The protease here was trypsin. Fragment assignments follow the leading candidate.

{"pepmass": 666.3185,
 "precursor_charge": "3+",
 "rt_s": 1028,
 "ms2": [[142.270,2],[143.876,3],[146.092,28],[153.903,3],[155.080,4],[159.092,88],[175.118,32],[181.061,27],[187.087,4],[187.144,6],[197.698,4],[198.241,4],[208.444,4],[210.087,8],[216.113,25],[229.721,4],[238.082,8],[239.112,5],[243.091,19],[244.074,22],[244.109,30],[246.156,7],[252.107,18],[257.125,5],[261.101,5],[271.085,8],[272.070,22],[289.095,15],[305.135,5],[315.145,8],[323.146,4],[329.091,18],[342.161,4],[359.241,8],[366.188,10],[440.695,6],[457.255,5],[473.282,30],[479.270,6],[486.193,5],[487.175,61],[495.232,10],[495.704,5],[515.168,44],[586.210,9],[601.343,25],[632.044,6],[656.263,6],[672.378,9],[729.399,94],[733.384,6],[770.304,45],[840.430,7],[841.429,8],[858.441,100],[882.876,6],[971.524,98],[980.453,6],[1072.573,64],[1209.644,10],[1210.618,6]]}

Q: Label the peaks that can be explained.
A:
m/z 159.092: imm W
m/z 175.118: y1
m/z 216.113: internal GW-CO
m/z 239.112: internal HT
m/z 244.109: internal GW
m/z 246.156: y2
m/z 252.107: internal NH
m/z 257.125: internal AAN
m/z 261.101: a2
m/z 271.085: b2-H2O
m/z 272.070: b2-NH3
m/z 289.095: b2
m/z 315.145: internal GWA
m/z 323.146: internal ANH
m/z 329.091: b3-NH3
m/z 359.241: y3
m/z 473.282: y4
m/z 515.168: b4-NH3
m/z 586.210: b5-NH3
m/z 601.343: y5
m/z 656.263: b6-H2O
m/z 672.378: y6
m/z 729.399: y7
m/z 733.384: y14^2+
m/z 770.304: b7-H2O
m/z 840.430: y8-H2O
m/z 858.441: y8
m/z 971.524: y9
m/z 1072.573: y10

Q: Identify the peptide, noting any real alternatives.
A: QC[+57.0215]GWAANHTLEGAQNLAR
Confidence in the match: near certain

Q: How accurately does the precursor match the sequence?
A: We calculate m/z 666.3184, so the error is +0.2 ppm.

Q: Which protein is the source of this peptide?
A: S-ribosylhomocysteine lyase (luxS, Q9ZMW8, Helicobacter pylori), residues 121 to 138.

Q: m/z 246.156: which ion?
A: The ion y2 accounts for m/z 246.156: the last 2 residues (AR), charge 1+.

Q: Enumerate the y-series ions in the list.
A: y1, y2, y3, y4, y5, y6, y7, y8, y9, y10 and y14.